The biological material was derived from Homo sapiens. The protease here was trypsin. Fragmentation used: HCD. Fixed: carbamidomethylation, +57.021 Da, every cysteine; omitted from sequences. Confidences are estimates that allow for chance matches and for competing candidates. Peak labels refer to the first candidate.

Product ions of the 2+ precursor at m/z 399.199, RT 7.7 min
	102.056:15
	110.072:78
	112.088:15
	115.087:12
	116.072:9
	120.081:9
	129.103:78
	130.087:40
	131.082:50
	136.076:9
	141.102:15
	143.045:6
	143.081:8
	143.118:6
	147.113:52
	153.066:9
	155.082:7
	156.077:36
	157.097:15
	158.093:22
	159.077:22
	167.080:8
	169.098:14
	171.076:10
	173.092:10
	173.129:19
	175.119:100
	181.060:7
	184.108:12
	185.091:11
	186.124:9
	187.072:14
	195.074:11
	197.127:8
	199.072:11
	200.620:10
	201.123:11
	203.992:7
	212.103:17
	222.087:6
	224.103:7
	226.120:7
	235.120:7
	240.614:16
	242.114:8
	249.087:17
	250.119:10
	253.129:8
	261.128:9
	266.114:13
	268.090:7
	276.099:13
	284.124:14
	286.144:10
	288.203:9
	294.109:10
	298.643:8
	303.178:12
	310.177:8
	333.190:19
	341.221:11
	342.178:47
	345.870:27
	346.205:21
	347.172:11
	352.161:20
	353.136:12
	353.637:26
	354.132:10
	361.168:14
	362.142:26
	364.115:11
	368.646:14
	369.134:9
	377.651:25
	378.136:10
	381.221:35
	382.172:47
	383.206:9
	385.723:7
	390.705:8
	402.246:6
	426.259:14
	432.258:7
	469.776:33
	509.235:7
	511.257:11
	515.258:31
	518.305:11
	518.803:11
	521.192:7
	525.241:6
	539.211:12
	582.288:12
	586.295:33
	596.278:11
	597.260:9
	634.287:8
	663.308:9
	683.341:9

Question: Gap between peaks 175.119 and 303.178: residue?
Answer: Observed 128.059, residue mass 128.059, matched to glutamine (Q).

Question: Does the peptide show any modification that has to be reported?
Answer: No.

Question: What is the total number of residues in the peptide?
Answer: A total of 7 residues.

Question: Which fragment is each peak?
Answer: y1 at 175.12; y2 at 303.18; y4 at 515.26; y5 at 586.30; y6 at 683.34; y6++ at 342.18; b2 at 212.10; y1-NH3 at 158.09; y3-NH3 at 383.21; b2-NH3 at 195.07; b3-NH3 at 266.11; a2 at 184.11; imm. R-NH3 at 112.09

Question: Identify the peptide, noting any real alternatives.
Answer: {"NPADPQR": "90%"}

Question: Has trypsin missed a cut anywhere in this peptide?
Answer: No, none.

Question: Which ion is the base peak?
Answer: Ion y1 is the peak at m/z 175.119: the last residue (R), charge 1+.